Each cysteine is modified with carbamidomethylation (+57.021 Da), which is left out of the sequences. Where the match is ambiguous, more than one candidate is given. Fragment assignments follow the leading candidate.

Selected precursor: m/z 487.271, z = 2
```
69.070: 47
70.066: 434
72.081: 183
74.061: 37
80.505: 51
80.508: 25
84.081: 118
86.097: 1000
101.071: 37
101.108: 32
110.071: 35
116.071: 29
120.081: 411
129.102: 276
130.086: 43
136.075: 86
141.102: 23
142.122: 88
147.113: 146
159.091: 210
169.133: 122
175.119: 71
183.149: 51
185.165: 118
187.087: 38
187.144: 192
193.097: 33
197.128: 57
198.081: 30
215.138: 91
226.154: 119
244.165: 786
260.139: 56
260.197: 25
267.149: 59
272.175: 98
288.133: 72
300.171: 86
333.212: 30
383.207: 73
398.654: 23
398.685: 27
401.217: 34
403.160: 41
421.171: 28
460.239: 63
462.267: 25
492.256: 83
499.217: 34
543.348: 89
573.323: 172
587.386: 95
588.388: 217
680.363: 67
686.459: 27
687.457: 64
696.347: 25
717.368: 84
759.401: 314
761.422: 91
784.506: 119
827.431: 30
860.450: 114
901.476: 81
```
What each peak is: 70.07 (P immonium), 74.06 (T immonium), 84.08 (K-NH3 immonium), 86.10 (L/I immonium), 101.11 (K immonium), 129.10 (y_1-H2O), 130.09 (y_1-NH3), 147.11 (y_1), 159.09 (W immonium), 187.14 (a_2), 197.13 (b_2-H2O), 215.14 (b_2), 226.15 (y_2-H2O), 244.17 (y_2), 260.14 (int(TW-CO)), 272.18 (int(WL-CO)), 288.13 (int(TW)), 300.17 (int(WL)), 383.21 (b_3-H2O), 401.22 (b_3), 460.24 (y_4), 573.32 (y_5), 759.40 (y_6), 827.43 (b_7), 860.45 (y_7)
Top candidate: ITWLTDPK (0.99)
Chemical formula: C46H72N10O13 | Backbone bonds with an ion: 6 of 7 | Protein's organism: Schistosoma mansoni

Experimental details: The sample under study is from Schistosoma mansoni. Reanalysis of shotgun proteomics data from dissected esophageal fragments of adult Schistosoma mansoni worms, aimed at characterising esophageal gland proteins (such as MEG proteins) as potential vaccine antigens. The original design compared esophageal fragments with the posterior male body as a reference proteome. Recorded for this sample: material: esophageal fragment of adult worm; time: adult, 45 days after mouse infection. Digestion enzyme: trypsin. The instrument used was Q Exactive HF.